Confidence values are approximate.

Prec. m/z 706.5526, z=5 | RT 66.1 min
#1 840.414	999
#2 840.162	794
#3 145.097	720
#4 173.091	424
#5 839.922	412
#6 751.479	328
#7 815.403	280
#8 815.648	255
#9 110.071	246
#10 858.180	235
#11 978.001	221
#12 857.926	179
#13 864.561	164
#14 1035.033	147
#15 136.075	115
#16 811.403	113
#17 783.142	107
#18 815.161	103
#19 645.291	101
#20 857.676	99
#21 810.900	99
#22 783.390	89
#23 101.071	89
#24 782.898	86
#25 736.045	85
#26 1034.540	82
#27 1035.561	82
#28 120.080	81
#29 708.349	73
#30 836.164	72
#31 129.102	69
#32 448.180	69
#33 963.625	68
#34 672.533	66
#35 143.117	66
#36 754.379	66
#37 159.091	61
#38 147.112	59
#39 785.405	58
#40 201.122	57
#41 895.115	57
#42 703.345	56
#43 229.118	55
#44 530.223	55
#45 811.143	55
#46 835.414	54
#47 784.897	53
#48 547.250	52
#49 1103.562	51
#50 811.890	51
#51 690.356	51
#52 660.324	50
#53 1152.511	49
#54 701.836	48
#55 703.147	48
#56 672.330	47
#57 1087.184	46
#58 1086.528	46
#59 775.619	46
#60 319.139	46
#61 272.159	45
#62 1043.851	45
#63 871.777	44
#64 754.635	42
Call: TAVEDSDKAYMLHIGTLDKVREEWQSEHIK (60%)
Neutral mass: 3527.727 Da
Identified fragments: 145.097 [a2]; 173.091 [b2]; 110.071 [H immonium]; 978.001 [y16^2+]; 1035.033 [y17^2+ M+1]; 136.075 [Y immonium]; 101.071 [Q immonium]; 1034.540 [y17^2+]; 129.102 [y1-H2O]; 159.091 [W immonium]; 147.112 [y1]; 785.405 [y12^2+ M+1]; 895.115 [y22^3+]; 703.345 [precursor-NH3^5+ M+1]; 784.897 [y12^2+]; 703.147 [precursor-NH3^5+]; 1086.528 [y27^3+]; 272.159 [b3]

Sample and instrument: Sample: Homo sapiens. Experimental condition: extract: whole proteome; method: triplex SILAC (light/medium/heavy), basic reversed-phase fractionation, Q Exactive; silac mix: light lenalidomide 1 uM, medium lenalidomide 10 uM, heavy DMSO; fraction: 12. The digestion used trypsin. Fragmentation | HCD.